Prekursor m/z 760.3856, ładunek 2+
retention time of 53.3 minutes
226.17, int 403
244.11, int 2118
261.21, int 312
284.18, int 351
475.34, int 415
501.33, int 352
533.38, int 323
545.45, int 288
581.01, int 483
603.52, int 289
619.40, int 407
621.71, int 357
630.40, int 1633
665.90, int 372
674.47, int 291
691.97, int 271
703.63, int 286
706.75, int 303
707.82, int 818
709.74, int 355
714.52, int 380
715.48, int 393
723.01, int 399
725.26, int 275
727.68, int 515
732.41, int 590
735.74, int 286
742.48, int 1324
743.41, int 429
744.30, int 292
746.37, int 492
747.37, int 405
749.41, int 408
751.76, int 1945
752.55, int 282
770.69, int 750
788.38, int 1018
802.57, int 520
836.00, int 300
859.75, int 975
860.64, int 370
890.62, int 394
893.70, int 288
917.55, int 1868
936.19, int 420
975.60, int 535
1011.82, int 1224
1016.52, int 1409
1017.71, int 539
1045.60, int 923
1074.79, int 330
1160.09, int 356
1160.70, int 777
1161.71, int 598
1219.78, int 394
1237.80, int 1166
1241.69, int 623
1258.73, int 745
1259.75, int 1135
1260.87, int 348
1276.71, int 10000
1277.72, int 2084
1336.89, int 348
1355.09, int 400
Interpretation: FIVDKENEVSDPK
P(correct): 99%
Modifications: none
Formula: C67H106N16O24
Theoretical neutral mass: 1518.7566 Da
Precursor error: +0.0 ppm
Explained intensity: 57%
Backbone bonds with an ion: 10 of 12
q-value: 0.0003
Protein: Cell division protein FtsA (ftsA, P63764)
Protein positions: 131-143
Peak annotations:
  226.17 y2-H2O
  261.21 b2
  475.34 b4
  545.45 y5
  581.01 y10^2
  603.52 b5
  630.40 y11^2
  674.47 y6
  714.52 b6-H2O
  715.48 b6-NH3
  732.41 b6
  751.76 precursor-H2O^2
  788.38 y7
  917.55 y8
  975.60 b8
  1045.60 y9
  1074.79 b9
  1160.70 y10
  1161.71 b10
  1241.69 y11-H2O
  1258.73 b11-H2O
  1259.75 y11
  1260.87 y11 M+1
  1276.71 b11
  1277.72 b11 M+1

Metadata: Sample species: Staphylococcus aureus subsp. aureus str. Newman. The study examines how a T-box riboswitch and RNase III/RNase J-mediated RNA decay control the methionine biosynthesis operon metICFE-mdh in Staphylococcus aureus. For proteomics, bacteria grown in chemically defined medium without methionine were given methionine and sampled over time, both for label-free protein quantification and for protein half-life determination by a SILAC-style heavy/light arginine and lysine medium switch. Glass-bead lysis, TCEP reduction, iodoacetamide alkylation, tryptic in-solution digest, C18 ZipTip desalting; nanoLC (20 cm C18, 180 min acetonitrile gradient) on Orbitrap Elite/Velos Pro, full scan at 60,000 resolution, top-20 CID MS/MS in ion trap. Proteolytic enzyme: trypsin. The spectra were recorded with CID fragmentation. MS2 resolution: low (0.5 m/z tolerance).